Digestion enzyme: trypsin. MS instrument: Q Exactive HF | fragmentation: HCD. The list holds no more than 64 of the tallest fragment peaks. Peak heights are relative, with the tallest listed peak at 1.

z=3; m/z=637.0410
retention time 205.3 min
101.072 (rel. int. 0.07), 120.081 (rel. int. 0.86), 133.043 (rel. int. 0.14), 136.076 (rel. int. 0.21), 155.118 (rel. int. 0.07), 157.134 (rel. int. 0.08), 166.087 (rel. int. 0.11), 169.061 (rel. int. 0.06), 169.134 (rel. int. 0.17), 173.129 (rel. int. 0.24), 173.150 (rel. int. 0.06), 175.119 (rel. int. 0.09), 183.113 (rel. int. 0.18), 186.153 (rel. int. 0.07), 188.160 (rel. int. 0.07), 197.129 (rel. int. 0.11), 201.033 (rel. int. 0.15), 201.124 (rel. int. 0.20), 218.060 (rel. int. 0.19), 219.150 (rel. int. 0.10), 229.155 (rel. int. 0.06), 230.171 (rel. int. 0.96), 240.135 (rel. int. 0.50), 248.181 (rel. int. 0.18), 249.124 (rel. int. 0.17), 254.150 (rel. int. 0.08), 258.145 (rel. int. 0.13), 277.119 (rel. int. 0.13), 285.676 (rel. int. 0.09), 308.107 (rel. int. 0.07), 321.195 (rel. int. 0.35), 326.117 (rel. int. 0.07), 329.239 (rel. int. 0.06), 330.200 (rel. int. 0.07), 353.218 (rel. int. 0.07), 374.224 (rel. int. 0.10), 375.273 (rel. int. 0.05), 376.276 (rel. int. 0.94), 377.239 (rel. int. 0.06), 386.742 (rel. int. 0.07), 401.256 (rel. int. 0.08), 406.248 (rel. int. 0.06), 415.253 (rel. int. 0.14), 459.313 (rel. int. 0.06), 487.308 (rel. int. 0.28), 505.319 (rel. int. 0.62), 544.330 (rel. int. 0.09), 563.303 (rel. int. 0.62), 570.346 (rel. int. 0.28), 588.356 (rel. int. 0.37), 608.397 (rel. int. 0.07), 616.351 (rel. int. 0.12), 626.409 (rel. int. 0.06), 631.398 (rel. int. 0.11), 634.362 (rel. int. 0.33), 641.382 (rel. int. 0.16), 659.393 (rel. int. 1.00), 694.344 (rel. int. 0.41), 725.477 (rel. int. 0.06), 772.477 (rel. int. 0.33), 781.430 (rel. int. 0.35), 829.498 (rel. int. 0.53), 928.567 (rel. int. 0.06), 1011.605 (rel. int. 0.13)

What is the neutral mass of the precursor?
Using (m/z − 1.00728) × 3, the mass is 1908.101 Da.

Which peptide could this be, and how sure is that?
  [TMT6plex]-GSLTALGVTVFEEK[TMT6plex] (prob. 99%)

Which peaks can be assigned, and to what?
376.276 y_1
505.319 y_2
634.362 y_3
781.430 y_4
374.224 b_2
487.308 b_3
588.356 b_4
659.393 b_5
772.477 b_6
829.498 b_7
928.567 b_8
616.351 y_3-H2O
570.346 b_4-H2O
641.382 b_5-H2O
1011.605 b_9-H2O
459.313 a_3
631.398 a_5
173.129 int. SL-CO
183.113 int. SL-H2O
201.124 int. SL
240.135 int. GVT-H2O
249.124 int. FE-CO
258.145 int. GVT
277.119 int. FE
120.081 imm F
230.171 intact tag

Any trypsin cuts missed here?
None were missed.

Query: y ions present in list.
y1, y2, y3 and y4.

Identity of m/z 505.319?
The peak at m/z 505.319 comes from y_2, that is, the last 2 residues (EK), charge 1+.

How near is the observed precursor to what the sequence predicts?
The error is +2.0 ppm, given a calculated m/z of 637.0397.